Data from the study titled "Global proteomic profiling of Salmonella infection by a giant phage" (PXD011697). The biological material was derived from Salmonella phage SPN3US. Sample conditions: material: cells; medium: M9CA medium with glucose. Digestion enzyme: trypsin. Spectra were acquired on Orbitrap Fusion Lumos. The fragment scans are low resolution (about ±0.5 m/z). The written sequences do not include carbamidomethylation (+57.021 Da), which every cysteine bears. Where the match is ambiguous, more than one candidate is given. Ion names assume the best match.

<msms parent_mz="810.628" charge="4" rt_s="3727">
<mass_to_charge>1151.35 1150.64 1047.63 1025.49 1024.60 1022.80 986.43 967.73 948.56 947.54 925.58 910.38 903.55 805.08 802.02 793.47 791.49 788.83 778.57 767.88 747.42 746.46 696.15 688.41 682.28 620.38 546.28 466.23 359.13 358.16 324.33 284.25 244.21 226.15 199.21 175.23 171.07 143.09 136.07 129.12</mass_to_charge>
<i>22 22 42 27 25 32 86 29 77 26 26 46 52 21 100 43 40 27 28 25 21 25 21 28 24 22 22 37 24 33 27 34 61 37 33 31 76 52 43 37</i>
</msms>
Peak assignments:
y24^3+ 986.43
y23^3+ 948.56
b2 171.07
a2 143.09
y14^2+ 903.55
y22^3+ 910.38
Imm-Y 136.07
y26^3+ 1047.63
y19^3+ 791.49
y3 466.23
b3 284.25
b26^3+ 1022.80
y1 175.23
y15^2+ 967.73
y10^2+ 688.41
b24^3+ 925.58
y18^3+ 767.88
y18^2+ 1151.35
First choice: VAILDENIAHDDKPGLYHHEEYVDMCR
Estimated confidence: 99%
PTMs: only the fixed ones
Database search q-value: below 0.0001
Stretches of unproven order: E6-I8, H10-D12, P14-Y17, H18-D24, M25-C26